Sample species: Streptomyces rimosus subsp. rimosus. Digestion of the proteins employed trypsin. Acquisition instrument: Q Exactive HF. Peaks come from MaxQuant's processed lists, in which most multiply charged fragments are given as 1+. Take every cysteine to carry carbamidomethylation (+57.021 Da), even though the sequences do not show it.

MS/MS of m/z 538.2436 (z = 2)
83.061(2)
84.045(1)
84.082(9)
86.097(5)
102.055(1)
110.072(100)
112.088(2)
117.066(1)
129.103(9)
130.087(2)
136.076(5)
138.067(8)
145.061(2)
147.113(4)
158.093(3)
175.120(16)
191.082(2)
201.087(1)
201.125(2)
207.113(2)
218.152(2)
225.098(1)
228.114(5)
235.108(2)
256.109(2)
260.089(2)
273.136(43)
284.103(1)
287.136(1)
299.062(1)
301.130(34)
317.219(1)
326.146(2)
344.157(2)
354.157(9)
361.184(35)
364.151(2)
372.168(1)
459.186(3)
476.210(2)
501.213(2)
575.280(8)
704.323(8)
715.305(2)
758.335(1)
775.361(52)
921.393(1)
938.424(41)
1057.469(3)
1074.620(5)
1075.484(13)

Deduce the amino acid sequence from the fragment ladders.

Taking the precursor at m/z 538.2436 with its charge of 2+, we get a neutral mass of 1074.473 Da.

Stepping through the y ions from the C-terminus, beginning from water plus a proton (19.018):
y1 175.120: +156.102 = R
y? 361.184: +186.064 = a gap that could be W, or A + D, or E + G
y? 476.210: +115.026 = D
y? 575.280: +99.070 = V
y? 704.323: +129.043 = E
y? 775.361: +71.038 = A
y? 938.424: +163.063 = Y
Taking the last y ion from MH+ leaves 137.06 = H

b ions: N-terminus first, starting mass one proton (1.007):
b2 301.130: +300.123 = a gap that could be H + Y, or N + W
b3 372.168: +71.038 = A
b4 501.213: +129.045 = E
b6 715.305: +214.092 = a gap that could be D + V
End of the b ladder to MH+ - H2O: 342.16 = a gap that could be R + W

Putting the steps together: HYAEVD[186.064]R. This is not a full sequence.

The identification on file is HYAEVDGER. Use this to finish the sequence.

186.064: GE, 186.064 by calculation
Calculated mass 1074.473 Da; observed 1074.473 Da.

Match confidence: 99%
Labelled peaks:
175.120 → y1
361.184 → y3
476.210 → y4
575.280 → y5
704.323 → y6
775.361 → y7
938.424 → y8
301.130 → b2
372.168 → b3
501.213 → b4
715.305 → b6
158.093 → y1-NH3
287.136 → y2-NH3
344.157 → y3-NH3
459.186 → y4-NH3
758.335 → y7-NH3
921.393 → y8-NH3
354.157 → b3-H2O
273.136 → a2
1075.484 → precursor
201.087 → int(AE)
207.113 → int(YA-CO)
235.108 → int(YA)
364.151 → int(YAE)
84.045 → immonium E-H2O
102.055 → immonium E
110.072 → immonium H
112.088 → immonium R-NH3
136.076 → immonium Y